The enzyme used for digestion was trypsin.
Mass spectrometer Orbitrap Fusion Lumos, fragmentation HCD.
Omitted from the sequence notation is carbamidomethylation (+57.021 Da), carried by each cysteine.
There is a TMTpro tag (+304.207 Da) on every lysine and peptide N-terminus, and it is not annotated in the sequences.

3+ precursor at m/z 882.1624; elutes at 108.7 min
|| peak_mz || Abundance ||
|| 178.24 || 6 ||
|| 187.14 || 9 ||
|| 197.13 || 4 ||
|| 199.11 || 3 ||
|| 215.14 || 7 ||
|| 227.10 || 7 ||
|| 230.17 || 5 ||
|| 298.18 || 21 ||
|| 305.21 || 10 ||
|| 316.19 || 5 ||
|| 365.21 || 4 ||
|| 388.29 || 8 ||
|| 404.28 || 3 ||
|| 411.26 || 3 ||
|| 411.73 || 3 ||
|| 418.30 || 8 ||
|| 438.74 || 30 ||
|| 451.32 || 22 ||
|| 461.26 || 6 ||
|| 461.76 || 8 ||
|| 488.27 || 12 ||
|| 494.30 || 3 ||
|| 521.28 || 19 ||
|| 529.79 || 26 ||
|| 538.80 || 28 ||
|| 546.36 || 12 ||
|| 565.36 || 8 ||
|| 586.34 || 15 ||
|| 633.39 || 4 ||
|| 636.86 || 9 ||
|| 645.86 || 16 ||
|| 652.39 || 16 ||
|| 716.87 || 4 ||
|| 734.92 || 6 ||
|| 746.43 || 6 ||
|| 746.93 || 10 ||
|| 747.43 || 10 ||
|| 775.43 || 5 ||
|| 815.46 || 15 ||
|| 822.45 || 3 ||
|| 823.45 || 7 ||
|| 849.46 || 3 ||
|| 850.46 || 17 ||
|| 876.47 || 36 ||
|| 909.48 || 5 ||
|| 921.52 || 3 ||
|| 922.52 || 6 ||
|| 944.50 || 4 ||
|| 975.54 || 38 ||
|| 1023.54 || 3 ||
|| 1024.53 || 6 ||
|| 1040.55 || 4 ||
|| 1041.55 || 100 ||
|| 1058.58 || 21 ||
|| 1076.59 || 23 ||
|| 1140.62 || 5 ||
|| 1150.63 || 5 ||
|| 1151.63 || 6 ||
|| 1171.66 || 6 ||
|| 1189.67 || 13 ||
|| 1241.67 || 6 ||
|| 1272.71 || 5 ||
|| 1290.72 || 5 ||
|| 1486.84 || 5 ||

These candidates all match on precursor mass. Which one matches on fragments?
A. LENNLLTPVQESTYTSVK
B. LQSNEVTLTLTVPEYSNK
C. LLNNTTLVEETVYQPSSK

Which one? B, LQSNEVTLTLTVPEYSNK.

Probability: 0.99
Identified fragments: 187.14 internal-TL-CO; 197.13 internal-VP; 199.11 internal-PE-CO; 215.14 internal-TL; 227.10 internal-PE; 298.18 internal-TVP; 305.21 tag ion; 316.19 internal-TLT; 411.26 internal-LTVP; 418.30 b1; 451.32 y1; 521.28 y6^2; 546.36 b2; 565.36 y2; 633.39 b3; 652.39 y3; 747.43 b4; 815.46 y4; 876.47 b5; 944.50 y5; 975.54 b6; 1023.54 y6-H2O; 1024.53 y6-NH3; 1041.55 y6; 1058.58 b7-H2O; 1076.59 b7; 1140.62 y7; 1171.66 b8-H2O; 1189.67 b8; 1241.67 y8; 1272.71 b9-H2O; 1290.72 b9; 1486.84 b11-H2O